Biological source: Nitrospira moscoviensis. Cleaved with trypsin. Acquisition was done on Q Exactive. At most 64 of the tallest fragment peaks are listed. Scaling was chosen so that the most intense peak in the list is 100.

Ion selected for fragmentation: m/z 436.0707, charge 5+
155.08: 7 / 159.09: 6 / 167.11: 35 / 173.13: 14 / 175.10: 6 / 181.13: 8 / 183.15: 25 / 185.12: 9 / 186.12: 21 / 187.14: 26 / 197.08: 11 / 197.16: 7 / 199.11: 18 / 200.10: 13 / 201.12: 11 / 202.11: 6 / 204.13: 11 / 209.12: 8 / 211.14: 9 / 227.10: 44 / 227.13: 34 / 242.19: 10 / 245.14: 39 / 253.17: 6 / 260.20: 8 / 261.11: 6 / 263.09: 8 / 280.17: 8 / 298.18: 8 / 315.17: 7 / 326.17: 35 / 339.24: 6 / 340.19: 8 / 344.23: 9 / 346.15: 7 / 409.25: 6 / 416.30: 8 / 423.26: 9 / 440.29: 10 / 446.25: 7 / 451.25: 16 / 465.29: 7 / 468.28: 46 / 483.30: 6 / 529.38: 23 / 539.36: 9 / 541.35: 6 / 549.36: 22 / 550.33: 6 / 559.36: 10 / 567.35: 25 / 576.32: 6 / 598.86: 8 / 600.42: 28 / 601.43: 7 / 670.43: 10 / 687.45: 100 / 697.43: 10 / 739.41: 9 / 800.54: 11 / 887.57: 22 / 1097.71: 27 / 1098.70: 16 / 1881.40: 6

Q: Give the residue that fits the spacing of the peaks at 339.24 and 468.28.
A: The interval measures 129.04 and matches glutamate (E), residue mass 129.04.

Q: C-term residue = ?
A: Lysine, i.e. K.

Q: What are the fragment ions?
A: 260.20 is y2 +LK; 416.30 is y3 +R; 529.38 is y4 +L; 600.42 is y5 +A; 687.45 is y6 +S; 344.23 is y6 2+; 800.54 is y7 +I; 887.57 is y8 +S; 1097.71 is y10 +PL; 549.36 is y10 2+; 242.19 is b2 +KL; 339.24 is b3 +P; 468.28 is b4 +E; 567.35 is b5 +V; 670.43 is y6-NH3; 697.43 is y13-NH3 2+; 451.25 is b4-NH3; 550.33 is b5-NH3; 440.29 is a4; 539.36 is a5; 200.10 is internal AGA; 280.17 is internal PLS-H2O; 298.18 is internal PLS; 326.17 is internal PEV; 340.19 is internal LPE

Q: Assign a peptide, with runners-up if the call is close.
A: KLPEVAGAQGKPLSISALRLK 0.99

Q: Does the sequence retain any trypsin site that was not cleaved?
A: The enzyme failed to cut after K1 and R19, giving a count of 2.

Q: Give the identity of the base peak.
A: m/z 687.45 is identified as y6, representing the last 6 residues (SALRLK), charge 1+.

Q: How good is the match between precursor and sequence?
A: Calculated m/z 436.0693 implies an error of +3.1 ppm.

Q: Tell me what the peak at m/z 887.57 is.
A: The ion y8 accounts for m/z 887.57: the last 8 residues (SISALRLK), charge 1+.